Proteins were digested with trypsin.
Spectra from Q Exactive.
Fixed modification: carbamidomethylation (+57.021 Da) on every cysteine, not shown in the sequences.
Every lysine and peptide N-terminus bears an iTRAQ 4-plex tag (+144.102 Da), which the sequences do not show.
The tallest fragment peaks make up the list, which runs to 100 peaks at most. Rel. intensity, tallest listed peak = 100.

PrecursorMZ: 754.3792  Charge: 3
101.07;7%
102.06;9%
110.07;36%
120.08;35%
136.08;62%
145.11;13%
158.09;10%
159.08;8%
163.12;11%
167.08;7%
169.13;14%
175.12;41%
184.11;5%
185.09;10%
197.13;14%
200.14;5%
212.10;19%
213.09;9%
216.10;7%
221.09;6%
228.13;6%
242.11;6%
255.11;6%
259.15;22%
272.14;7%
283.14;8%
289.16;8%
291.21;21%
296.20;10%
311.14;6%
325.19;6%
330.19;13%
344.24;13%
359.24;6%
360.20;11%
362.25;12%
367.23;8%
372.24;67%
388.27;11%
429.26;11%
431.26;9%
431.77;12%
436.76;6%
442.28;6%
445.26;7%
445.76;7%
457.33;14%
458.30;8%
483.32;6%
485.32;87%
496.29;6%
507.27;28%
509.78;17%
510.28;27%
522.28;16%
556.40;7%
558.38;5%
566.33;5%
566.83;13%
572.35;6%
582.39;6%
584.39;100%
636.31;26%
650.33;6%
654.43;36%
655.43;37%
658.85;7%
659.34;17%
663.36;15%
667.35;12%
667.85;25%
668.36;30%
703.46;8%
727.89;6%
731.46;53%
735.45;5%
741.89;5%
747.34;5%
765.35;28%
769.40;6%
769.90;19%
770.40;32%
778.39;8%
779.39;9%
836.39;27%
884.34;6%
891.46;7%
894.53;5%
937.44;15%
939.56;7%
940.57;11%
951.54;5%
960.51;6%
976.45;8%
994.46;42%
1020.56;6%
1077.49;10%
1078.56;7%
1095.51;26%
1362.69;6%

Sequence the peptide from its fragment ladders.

The precursor is at m/z 754.3792, its charge is 3+, and its neutral mass is 2260.116 Da.

y ladder from the C-terminus, baseline water + proton = 19.018:
y1 175.12: +156.10 = R
y2 289.16: +114.04 = N
y3 360.20: +71.04 = A
y4 507.27: +147.07 = F
y5 636.31: +129.04 = E
y6 765.35: +129.04 = E
y7 836.39: +71.04 = A
y8 937.44: +101.05 = T
y9 994.46: +57.02 = G
y10 1095.51: +101.05 = T
MH+ exceeds the last y ion by 1165.61, corresponding to an unassigned stretch

Beginning at a proton (1.007), read the b ions from the N-terminus:
b1 259.15: +258.14 = N with the terminal +144.10
b2 372.24: +113.09 = L/I
b3 485.32: +113.08 = L/I
b4 584.39: +99.07 = V
b5 731.46: +147.07 = F
b6 894.53: +163.07 = Y
b7 951.54: +57.01 = G

Between the cleavages of b 951.54 and y 1095.51, by the precursor mass: 215.08 = a gap, perhaps N + T, or Q + S

So far the sequence reads NLLVFYG<215.08>TGTAEEFANR, with masses in place of the unread parts. Mass does not tell L from I, so L stands for either.

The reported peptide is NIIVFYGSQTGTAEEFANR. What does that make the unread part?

SQ accounts for the 215.08 gap (calc. 215.091).
Its calculated mass is 2260.125 Da, and the precursor gives 2260.116.

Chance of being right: 0.99
Explained peaks: 101.07 (imm Q); 102.06 (imm E); 120.08 (imm F); 136.08 (imm Y); 145.11 (intact tag); 158.09 (y1-NH3+); 159.08 (int. TG); 175.12 (y1+); 216.10 (int. SQ); 221.09 (int. YG); 259.15 (b1+); 272.14 (y2-NH3+); 283.14 (int. FY-CO); 289.16 (y2+); 311.14 (int. FY); 344.24 (a2+); 360.20 (y3+); 372.24 (b2+); 457.33 (a3+); 485.32 (b3+); 507.27 (y4+); 556.40 (a4+); 584.39 (b4+); 636.31 (y5+); 703.46 (a5+); 731.46 (b5+); 747.34 (y6-H2O+); 765.35 (y6+); 836.39 (y7+); 894.53 (b6+); 937.44 (y8+); 951.54 (b7+); 976.45 (y9-H2O+); 994.46 (y9+); 1020.56 (b8-H2O+); 1077.49 (y10-H2O+); 1095.51 (y10+)